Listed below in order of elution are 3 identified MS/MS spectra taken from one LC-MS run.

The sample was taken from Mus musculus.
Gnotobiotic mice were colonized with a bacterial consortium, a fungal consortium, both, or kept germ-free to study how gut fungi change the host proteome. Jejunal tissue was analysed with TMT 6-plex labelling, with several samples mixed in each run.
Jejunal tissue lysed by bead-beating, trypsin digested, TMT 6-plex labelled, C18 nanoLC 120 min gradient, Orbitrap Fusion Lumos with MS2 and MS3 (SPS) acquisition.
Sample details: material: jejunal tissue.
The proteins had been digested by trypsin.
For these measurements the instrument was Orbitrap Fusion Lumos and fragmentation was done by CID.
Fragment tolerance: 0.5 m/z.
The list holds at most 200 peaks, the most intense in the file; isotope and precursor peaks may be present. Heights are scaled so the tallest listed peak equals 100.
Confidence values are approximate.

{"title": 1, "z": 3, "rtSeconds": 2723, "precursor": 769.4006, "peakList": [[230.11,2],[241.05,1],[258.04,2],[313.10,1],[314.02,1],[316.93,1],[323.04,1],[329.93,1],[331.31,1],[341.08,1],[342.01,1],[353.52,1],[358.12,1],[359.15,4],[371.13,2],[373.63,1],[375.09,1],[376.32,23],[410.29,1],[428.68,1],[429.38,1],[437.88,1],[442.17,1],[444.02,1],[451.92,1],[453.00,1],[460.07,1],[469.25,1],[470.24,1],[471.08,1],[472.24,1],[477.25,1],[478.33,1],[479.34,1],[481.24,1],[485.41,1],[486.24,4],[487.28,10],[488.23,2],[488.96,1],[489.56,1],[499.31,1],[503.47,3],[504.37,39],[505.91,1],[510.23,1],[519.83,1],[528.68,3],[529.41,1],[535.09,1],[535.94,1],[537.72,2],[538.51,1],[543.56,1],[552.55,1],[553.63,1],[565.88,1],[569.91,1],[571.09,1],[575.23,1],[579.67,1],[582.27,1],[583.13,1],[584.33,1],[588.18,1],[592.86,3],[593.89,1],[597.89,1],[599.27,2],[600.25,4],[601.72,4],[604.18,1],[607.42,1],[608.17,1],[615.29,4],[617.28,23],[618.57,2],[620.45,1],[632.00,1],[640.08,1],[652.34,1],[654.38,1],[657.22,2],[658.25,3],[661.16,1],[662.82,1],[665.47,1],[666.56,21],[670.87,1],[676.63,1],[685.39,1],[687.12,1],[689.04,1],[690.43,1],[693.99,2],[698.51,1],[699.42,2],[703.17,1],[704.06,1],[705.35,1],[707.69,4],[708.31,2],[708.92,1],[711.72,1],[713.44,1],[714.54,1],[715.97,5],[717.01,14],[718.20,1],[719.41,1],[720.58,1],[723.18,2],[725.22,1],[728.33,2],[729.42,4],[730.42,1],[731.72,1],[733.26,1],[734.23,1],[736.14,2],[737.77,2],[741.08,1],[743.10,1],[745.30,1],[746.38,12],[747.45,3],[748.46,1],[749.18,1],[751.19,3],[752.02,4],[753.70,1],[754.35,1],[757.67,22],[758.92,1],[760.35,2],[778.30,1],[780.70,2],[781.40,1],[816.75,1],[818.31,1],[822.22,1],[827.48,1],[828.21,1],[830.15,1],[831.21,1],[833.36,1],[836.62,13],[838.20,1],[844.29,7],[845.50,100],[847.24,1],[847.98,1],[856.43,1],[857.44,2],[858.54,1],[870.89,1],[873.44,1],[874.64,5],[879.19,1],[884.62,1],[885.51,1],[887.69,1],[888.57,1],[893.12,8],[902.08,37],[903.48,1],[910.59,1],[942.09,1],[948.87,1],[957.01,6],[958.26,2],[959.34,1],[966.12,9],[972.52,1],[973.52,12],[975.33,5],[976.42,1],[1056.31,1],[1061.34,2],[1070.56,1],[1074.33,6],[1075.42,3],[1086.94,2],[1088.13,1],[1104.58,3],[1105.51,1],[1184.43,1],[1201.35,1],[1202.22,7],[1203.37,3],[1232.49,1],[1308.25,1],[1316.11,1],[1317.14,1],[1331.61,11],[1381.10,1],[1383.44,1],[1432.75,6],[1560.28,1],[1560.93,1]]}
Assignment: [TMT6plex]-QQETQETQETQELQK[TMT6plex]
Confidence: confident
Modifications: a TMT 6/10/11-plex tag on the N-terminus and a TMT 6/10/11-plex tag on K15
Chemical formula: C90[13C]8H162N24[15N]2O37
Monoisotopic mass: 2305.1803 Da
Backbone bonds with an ion: 11 of 14
Neutral mass: 2305.180 Da
Annotated peaks: y1 +K[TMT6plex] = 376.32, y2 +Q = 504.37, y3 +L = 617.28, y4 +E = 746.38, y5 +Q = 874.64, y7 +ET = 1104.58, b3 +[TMT6plex]-QQE = 615.29, b5 +TQ = 844.29, b6 +E = 973.52, b7 +T = 1074.33, b7++ = 537.72, b8++ +Q = 601.72, b9 +E = 1331.61, b9++ = 666.56, b10 +T = 1432.75, b10++ = 717.01, b12++ +QE = 845.50, b13++ +L = 902.08, y3-H2O = 599.27, y3-NH3 = 600.25, y4-H2O = 728.33, y4-NH3 = 729.42, b4-NH3 = 699.42, b7-H2O++ = 528.68, b8-H2O++ = 592.86, b12-H2O++ = 836.62, b13-H2O++ = 893.12, b14-H2O++ = 957.01, y2-NH3 or b6++ = 487.28, b14++ or y14-H2O++ = 966.12, y4-NH3 isotope = 730.42, y4 isotope = 747.45, b7 isotope = 1075.42, y7 isotope = 1105.51

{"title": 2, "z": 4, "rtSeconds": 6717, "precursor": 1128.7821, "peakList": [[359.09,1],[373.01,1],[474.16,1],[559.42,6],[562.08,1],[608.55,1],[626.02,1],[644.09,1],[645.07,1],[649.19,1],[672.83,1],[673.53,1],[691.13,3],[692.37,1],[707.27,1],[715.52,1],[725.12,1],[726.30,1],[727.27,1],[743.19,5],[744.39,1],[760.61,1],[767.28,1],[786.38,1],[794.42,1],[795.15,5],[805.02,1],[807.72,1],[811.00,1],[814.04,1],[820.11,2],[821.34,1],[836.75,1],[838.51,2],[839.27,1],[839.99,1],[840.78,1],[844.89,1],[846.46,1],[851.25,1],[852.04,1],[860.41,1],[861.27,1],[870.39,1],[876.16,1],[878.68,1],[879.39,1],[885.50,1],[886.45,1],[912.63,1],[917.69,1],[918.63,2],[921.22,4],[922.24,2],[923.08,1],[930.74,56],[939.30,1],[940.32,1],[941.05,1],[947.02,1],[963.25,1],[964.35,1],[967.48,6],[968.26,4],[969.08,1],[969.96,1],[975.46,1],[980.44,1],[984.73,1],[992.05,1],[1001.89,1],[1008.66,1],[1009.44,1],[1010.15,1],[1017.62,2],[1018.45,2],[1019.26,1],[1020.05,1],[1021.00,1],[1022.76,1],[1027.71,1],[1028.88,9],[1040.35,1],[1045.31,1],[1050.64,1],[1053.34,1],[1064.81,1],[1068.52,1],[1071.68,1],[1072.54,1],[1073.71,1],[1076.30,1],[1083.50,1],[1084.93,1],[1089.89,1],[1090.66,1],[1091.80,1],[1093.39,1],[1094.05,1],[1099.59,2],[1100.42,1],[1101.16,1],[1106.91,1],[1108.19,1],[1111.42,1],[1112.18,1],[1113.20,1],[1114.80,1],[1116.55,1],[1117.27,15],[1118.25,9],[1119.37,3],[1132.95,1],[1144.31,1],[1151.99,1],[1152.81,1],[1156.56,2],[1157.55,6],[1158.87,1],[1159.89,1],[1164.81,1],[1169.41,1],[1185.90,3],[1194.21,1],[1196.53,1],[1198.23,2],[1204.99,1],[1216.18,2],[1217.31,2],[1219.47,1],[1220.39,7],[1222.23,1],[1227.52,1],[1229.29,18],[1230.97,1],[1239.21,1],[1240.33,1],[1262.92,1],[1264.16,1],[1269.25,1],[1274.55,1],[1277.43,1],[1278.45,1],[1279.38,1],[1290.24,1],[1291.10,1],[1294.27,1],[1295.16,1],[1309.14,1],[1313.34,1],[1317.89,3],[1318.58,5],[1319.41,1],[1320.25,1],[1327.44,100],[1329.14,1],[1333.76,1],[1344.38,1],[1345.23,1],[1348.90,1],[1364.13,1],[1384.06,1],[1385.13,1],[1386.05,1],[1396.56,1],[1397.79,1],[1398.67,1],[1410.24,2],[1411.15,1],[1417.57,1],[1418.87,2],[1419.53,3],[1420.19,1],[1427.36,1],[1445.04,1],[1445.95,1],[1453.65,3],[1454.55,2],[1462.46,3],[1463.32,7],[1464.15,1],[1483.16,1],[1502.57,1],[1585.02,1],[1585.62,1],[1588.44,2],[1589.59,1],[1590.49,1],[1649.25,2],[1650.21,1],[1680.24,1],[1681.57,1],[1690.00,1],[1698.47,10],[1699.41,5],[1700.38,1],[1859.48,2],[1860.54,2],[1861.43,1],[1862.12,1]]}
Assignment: [TMT6plex]-VEYTPYEEGVHSVDVTYDGSPVPSSPFQVPVTEGC[Carbamidomethyl]DPSR
Confidence: fairly confident
Modifications: a TMT 6/10/11-plex tag on the N-terminus and carbamidomethylation on C35
Chemical formula: C196[13C]4H296N47[15N]O69S
Monoisotopic mass: 4511.0954 Da
Backbone bonds with an ion: 9 of 38
Neutral mass: 4511.099 Da
Annotated peaks: y6 = 691.13, y8 +TE = 921.22, y10 +PV = 1117.27, y10++ = 559.42, y14 = 1588.44, y17++ +PSS = 930.74, y19++ +PV = 1028.88, b15++ = 967.48, b19++ = 1185.90, b20++ +S = 1229.29, b22++ +PV = 1327.44, b24++ +PS = 1419.53, b25++ +S = 1462.46, b29++ = 1698.47, b24-H2O++ = 1410.24, b25-H2O++ = 1453.65, y8 isotope = 922.24, y10 isotope = 1118.25, y14 isotope = 1589.59

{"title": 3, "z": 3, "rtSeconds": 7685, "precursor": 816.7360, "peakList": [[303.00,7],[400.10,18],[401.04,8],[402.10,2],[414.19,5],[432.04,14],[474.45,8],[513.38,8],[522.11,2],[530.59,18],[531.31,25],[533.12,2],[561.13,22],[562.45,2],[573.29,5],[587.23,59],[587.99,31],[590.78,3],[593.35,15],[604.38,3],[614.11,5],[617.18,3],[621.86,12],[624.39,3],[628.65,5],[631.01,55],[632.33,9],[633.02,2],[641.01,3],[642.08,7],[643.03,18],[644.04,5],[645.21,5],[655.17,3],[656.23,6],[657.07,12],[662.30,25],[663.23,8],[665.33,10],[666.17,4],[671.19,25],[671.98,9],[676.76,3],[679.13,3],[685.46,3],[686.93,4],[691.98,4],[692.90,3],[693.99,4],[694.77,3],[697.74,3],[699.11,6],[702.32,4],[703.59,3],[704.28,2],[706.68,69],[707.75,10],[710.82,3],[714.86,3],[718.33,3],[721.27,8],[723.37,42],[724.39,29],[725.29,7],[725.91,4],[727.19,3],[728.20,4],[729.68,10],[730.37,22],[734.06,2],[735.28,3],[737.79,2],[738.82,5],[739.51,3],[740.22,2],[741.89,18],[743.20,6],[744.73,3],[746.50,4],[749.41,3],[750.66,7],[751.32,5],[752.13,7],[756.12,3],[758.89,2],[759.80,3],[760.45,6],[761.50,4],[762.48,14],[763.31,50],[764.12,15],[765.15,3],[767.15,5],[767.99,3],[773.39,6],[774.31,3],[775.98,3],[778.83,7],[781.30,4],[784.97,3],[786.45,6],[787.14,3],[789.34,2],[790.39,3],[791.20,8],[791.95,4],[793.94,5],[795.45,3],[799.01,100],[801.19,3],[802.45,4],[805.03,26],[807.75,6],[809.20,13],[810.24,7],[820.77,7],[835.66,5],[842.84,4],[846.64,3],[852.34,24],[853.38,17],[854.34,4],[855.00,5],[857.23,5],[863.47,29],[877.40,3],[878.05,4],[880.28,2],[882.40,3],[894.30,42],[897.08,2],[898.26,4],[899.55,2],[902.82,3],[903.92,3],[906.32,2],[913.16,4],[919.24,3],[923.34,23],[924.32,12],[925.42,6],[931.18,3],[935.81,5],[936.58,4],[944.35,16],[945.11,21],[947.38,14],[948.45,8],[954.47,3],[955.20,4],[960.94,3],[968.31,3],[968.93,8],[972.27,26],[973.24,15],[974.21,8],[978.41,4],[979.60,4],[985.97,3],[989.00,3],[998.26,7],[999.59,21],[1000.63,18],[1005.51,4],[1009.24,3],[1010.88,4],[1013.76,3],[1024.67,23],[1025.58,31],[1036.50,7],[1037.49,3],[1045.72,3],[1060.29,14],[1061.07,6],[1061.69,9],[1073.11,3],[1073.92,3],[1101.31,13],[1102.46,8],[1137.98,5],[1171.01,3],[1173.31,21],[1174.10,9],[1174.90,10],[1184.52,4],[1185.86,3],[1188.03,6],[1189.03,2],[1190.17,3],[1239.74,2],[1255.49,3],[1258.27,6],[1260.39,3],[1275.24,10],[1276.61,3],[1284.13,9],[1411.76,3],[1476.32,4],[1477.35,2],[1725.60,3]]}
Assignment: [TMT6plex]-AMTVWELISSEYFTEEQR
Confidence: confident
Modifications: a TMT 6/10/11-plex tag on the N-terminus
Chemical formula: C107[13C]4H167N24[15N]O35S
Monoisotopic mass: 2447.1882 Da
Backbone bonds with an ion: 12 of 17
Neutral mass: 2447.186 Da
Annotated peaks: y2 +QR = 303.00, y4 +EE = 561.13, y5 +T = 662.30, y6 +F = 809.20, y7 +Y = 972.27, y8 +E = 1101.31, y10 +SS = 1275.24, b3 +[TMT6plex]-AMT = 533.12, b4 +V = 632.33, b6 +WE = 947.38, b7 +L = 1060.29, b8++ +I = 587.23, b9++ +S = 631.01, b13++ = 894.30, b14++ +T = 944.35, y6-H2O = 791.20, b9-H2O++ = 621.86, b10-H2O++ = 665.33, y3 or b2 = 432.04, y5 isotope = 663.23, y6 isotope = 810.24, b6 isotope = 948.45, y7 isotope = 973.24, y8 isotope = 1102.46